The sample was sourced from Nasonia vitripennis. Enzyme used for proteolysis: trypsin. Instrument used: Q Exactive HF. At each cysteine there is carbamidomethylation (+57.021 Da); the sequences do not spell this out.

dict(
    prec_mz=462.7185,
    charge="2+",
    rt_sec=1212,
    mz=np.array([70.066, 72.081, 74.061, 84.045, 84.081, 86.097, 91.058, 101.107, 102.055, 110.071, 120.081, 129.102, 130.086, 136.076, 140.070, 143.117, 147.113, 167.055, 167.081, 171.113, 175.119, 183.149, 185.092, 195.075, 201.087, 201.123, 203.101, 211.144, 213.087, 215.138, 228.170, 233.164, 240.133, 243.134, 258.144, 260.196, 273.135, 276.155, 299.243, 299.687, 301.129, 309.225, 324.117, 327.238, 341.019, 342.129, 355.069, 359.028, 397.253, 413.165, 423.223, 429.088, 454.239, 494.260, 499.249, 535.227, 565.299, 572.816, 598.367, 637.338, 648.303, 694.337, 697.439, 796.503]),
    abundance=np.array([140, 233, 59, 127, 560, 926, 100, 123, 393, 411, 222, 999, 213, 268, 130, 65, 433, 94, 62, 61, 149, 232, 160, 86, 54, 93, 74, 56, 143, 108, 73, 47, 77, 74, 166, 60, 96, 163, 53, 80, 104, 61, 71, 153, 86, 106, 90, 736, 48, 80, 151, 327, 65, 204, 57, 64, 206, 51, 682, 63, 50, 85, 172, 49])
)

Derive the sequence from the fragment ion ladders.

Precursor m/z = 462.7185, charge = 2+, neutral mass = 923.422 Da.

y series (read from the C-terminus; start 19.018, water plus a proton):
y1 147.113: +128.095 = K
y2 276.155: +129.042 = E
y3 423.223: +147.068 = F
y4 494.260: +71.037 = A
y5 565.299: +71.039 = A
y6 694.337: +129.038 = E
Remainder from the last y ion to MH+: 230.09 = tentatively E + T, or M + V, order unknown

Partial sequence: [230.09]EAAFEK.

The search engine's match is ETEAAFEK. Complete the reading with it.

ET weighs 230.090, for the gap of 230.09.
The peptide's calculated mass is 923.424 Da.

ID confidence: very strong, 99%
Fragment ions:
| m/z | ion |
|---|---|
| 74.06 | immonium T |
| 84.05 | immonium E-H2O |
| 84.08 | immonium K-NH3 |
| 101.11 | immonium K |
| 102.06 | a1 |
| 120.08 | immonium F |
| 129.10 | y1-H2O |
| 130.09 | y1-NH3 |
| 147.11 | y1 |
| 203.10 | a2 |
| 213.09 | b2-H2O |
| 258.14 | y2-H2O |
| 276.16 | y2 |
| 342.13 | b3-H2O |
| 413.17 | b4-H2O |
| 423.22 | y3 |
| 494.26 | y4 |
| 565.30 | y5 |
| 694.34 | y6 |
Likely co-fragmented peptide: KVVPGAVVR, charge 2, m/z 462.80; its peaks: y1 175.12, b2 228.17, b3 327.24, y6 598.37, y7 697.44, y8 796.50